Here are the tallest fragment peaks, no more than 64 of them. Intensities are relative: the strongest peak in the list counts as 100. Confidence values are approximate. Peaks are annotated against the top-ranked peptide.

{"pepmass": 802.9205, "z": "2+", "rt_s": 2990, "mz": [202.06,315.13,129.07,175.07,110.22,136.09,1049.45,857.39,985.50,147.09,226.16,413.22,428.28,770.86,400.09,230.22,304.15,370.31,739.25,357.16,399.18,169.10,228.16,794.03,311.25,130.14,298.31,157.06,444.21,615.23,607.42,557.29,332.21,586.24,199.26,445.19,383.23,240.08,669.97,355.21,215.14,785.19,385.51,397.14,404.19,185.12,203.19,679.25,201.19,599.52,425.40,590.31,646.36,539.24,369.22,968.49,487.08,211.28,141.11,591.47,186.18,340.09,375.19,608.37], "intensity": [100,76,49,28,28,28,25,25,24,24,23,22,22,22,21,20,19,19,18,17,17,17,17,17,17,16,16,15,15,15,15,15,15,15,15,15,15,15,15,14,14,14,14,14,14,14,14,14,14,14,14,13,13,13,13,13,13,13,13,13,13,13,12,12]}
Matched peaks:
mz,ion
147.09,y1 +K
679.25,y5
1049.45,y8 +QLE
202.06,b2 +SN
315.13,b3 +I
428.28,b4 +I
129.07,y1-18
404.19,y3-18
185.12,b2-17
539.24,b5-17
794.03,precursor-18^2
Suggested sequence: SNIIKQLEQEQM(+15.99)K, probability 99%
Modified residues: oxidation on M12
Elemental formula: C67H117N19O24S
Calculated mass: 1603.8240 Da
Bond coverage: 6 of 12
Observed mass: 1603.826 Da
Residues the ladder does not order: S1-N2, Q6-E8, Q9-M12

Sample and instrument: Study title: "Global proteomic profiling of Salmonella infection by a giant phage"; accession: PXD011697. Taxon: Salmonella phage SPN3US. The sample: material: cells; medium: M9CA medium with glucose. Proteins were digested with trypsin. Mass spectrometer: Orbitrap Fusion Lumos. Low-resolution MS/MS; allow 0.5 m/z on fragment masses.